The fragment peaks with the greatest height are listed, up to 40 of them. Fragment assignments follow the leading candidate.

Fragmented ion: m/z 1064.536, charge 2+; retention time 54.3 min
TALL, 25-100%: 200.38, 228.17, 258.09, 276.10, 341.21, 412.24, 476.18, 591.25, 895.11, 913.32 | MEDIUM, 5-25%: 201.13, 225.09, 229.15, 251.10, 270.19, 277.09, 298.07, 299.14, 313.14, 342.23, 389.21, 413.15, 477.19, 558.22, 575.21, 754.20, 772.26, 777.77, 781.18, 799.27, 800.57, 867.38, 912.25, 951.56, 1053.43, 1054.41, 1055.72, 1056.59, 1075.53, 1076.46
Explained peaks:
276.10: y(2)
389.21: y(3)
476.18: y(4)
591.25: y(5)
754.20: y(6)
867.38: y(7)
1053.43: y(9)
228.17: b(2)
341.21: b(3)
412.24: b(4)
575.21: b(5)
799.27: b(7)
1075.53: b(9)
258.09: y(2)-H2O
558.22: b(5)-NH3
313.14: a(3)
1055.72: prec-H2O++
413.15: b(4) isotope
477.19: y(4) isotope
1054.41: y(9) isotope
Putative peptide: NLLAYSHLYGELYDSLEK (0.99)
Modified residues: none | Formula: C98H146N22O31 | Calculated monoisotopic mass: 2127.0524 Da | Intensity explained: 61% | Measured neutral mass: 2127.057 Da | Residues the ladder does not order: N1-L2, S6-H7, L8-Y9, G10-E11, E17-K18

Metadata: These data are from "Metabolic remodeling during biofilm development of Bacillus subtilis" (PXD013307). The biological source of the sample is Bacillus subtilis subsp. subtilis NCIB 3610 = ATCC 6051 = DSM 10. Digestion of the proteins employed trypsin. Fragmentation was carried out by HCD. Low-resolution MS/MS; allow 0.5 m/z on fragment masses.